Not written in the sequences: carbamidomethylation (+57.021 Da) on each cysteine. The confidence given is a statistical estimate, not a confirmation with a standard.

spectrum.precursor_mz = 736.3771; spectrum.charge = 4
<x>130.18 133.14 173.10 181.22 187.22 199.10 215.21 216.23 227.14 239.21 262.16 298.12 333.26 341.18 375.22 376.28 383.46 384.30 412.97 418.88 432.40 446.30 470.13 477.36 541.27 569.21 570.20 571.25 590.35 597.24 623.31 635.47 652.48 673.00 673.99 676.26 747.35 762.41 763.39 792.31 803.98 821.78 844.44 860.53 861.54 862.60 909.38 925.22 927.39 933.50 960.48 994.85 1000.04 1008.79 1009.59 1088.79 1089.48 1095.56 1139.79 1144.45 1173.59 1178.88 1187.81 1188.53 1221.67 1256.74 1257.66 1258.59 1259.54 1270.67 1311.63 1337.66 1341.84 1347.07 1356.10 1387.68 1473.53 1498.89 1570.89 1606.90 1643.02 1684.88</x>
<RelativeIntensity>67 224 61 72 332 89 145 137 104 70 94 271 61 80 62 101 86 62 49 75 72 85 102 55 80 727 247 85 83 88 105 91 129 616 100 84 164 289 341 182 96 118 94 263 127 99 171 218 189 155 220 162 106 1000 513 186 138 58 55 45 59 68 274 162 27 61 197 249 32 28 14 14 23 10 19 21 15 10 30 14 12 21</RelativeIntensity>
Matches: {"HCTAVPTCPAELLRPIHEIATEAIS(fo)K": "65%", "HCTAVPTCPAELLRPIHEIATEAISK(fo)": "25%"}
Protein match: Vitellogenin 5 precursor (vtg5, A0A8M1N6R0)
Ions assigned (best match):
* 130.18 = y1-NH3
* 262.16 = y2
* 298.12 = b2
* 375.22 = y3
* 446.30 = y4
* 470.13 = b4
* 541.27 = a5
* 569.21 = b5
* 570.20 = b5+i
* 673.00 = y18^3
* 676.26 = y6
* 747.35 = y7
* 792.31 = y21^3
* 860.53 = y8
* 861.54 = y8+i
* 909.38 = b8-H2O or b16^2
* 927.39 = b8
* 960.48 = y17^2
* 1000.04 = y18-NH3^2 or y18-H2O^2
* 1008.79 = y18^2
* 1088.79 = y19^2
* 1089.48 = b19-H2O^2
* 1095.56 = b10
* 1178.88 = y21-H2O^2
* 1187.81 = y21^2
* 1221.67 = y11-H2O
* 1337.66 = b12
* 1606.90 = b14

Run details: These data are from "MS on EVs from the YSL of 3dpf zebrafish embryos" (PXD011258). Sample from Danio rerio. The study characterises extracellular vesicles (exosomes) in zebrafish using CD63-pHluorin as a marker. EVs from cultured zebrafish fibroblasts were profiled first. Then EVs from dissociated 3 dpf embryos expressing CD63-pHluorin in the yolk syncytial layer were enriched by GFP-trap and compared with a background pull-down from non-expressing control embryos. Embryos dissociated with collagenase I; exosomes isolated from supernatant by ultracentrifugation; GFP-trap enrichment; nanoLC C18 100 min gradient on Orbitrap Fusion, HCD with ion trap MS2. Recorded for this sample: material: extracellular vesicles. Protein digestion was performed with trypsin. The instrument was LTQ Orbitrap, and the fragmentation method was HCD. Fragment tolerance: 0.5 m/z.